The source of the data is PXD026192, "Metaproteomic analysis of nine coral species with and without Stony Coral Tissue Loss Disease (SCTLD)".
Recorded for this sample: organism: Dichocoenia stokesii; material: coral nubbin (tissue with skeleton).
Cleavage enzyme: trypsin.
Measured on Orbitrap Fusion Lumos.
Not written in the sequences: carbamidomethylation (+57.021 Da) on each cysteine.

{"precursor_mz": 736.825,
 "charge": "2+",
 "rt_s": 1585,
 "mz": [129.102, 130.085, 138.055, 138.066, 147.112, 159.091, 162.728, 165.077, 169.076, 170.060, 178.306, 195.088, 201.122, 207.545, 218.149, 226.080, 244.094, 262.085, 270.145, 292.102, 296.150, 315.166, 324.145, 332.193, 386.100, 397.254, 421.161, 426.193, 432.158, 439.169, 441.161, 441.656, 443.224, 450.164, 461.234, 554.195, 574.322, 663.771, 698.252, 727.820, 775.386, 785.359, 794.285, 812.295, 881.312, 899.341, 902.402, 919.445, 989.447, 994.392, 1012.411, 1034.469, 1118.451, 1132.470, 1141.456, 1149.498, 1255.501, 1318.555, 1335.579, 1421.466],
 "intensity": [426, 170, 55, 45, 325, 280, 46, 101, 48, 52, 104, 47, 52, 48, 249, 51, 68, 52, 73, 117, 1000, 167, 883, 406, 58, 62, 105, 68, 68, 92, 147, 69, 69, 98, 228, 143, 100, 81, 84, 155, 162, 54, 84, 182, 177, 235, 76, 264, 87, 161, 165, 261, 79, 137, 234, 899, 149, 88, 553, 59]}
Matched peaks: 129.102 y1-18, 130.085 y1-17, 147.112 y1, 159.091 immonium W, 201.122 y2-17, 218.149 y2, 244.094 int. Q[Deamidated]N, 296.150 a2, 315.166 y3-17, 324.145 b2, 332.193 y3, 421.161 b3-18, 439.169 b3, 441.161 b8-18(2+), 441.656 b8-17(2+), 443.224 y4-18, 450.164 b8(2+), 461.234 y4, 554.195 b4, 574.322 y5, 663.771 b12(2+), 698.252 b6, 727.820 parent-18(2+), 775.386 y7, 794.285 b7-18, 812.295 b7, 881.312 b8-18, 919.445 y9, 994.392 b9-18, 1012.411 b9, 1034.469 y10, 1132.470 y11-17, 1141.456 b10, 1149.498 y11, 1255.501 b11, 1318.555 y12-17, 1335.579 y12
Top candidate: HWDDGSNSLQ[Deamidated]NAK (95%)
Mods: deamidation on Q10
Monoisotopic mass: 1471.6328 Da
Intensity explained: 84%
Bond coverage: 11 of 12
Residues the ladder does not order: G5-S6